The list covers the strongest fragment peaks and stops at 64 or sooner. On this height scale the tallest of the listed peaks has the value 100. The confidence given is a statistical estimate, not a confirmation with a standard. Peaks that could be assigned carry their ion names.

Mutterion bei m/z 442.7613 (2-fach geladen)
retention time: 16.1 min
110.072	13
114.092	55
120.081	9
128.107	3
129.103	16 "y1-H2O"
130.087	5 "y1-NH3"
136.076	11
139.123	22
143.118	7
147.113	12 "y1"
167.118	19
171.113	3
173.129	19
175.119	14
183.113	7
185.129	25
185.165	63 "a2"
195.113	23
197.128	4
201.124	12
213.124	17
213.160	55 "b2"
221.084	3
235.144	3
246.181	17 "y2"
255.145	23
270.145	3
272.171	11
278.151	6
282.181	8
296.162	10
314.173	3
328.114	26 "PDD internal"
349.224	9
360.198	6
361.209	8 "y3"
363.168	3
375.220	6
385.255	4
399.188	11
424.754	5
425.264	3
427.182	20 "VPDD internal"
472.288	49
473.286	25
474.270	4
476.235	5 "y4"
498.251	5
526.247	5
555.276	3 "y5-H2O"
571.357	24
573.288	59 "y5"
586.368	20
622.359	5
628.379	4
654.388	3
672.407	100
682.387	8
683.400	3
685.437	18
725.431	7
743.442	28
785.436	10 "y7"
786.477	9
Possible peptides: {"VLVPDDVK": "90%"}
Modified residues: none | Calculated monoisotopic mass: 883.5015 Da | Error: +7.4 ppm | Intensity explained: 30% | Bonds covered: 7 of 7 | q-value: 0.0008 | Protein: Methyl-accepting chemotaxis protein (VC_A1034, Q9KKR7) | Protein positions: 229-236 | Species: Vibrio cholerae | Stretches of unproven order: none

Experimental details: This sample is of Vibrio cholerae O1 biovar El Tor str. N16961 origin. Membrane fractions of Vibrio cholerae wild type, a glpG deletion mutant and an rssP insertion mutant were compared by label-free proteomics. The aim was to find proteins that need the rhomboid proteases GlpG or RssP for membrane localization. Experimental condition: strain: N16961; material: membrane fraction; fraction: gel band 10. The enzyme used for digestion was trypsin. Acquired on Orbitrap Fusion Lumos.